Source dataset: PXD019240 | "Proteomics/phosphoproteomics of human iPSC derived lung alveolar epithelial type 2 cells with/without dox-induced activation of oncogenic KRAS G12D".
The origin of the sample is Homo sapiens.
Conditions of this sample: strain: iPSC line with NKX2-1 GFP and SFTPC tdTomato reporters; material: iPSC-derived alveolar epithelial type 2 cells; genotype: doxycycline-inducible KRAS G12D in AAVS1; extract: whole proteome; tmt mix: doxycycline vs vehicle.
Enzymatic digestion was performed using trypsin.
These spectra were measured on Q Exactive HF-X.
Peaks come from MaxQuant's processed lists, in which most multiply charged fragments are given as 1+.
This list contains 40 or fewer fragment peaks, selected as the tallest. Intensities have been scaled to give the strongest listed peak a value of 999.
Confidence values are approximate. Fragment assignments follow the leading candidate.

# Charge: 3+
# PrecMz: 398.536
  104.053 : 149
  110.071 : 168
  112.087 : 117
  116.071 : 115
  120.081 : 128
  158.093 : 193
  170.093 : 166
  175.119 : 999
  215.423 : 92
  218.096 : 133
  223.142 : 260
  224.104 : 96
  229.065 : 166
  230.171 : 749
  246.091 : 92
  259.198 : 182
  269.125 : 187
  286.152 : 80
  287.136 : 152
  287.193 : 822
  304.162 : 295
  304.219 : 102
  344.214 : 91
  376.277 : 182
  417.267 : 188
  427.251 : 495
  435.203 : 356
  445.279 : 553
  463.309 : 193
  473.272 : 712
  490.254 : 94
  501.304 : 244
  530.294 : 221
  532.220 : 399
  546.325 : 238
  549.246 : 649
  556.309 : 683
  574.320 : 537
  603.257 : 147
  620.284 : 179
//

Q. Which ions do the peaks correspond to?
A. 175.119 y_1 +R | 304.162 y_2 +E | 435.203 y_3 +M | 549.246 y_4 +N | 620.284 y_5 +A | 287.193 b_1 +(+229.16)-G | 473.272 b_2 +W | 574.320 b_3 +T | 158.093 y_1-NH3 | 286.152 y_2-H2O | 287.136 y_2-NH3 | 532.220 y_4-NH3 | 603.257 y_5-NH3 | 556.309 b_3-H2O | 259.198 a_1 | 445.279 a_2 | 546.325 a_3 | 218.096 internal-NM-CO | 246.091 internal-NM | 104.053 imm M | 112.087 imm R-NH3 | 230.171 whole tag

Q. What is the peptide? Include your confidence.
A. (+229.16)-GWTANMER
Est. probability: 0.99
Runners-up: none close

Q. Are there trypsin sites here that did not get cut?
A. None were missed.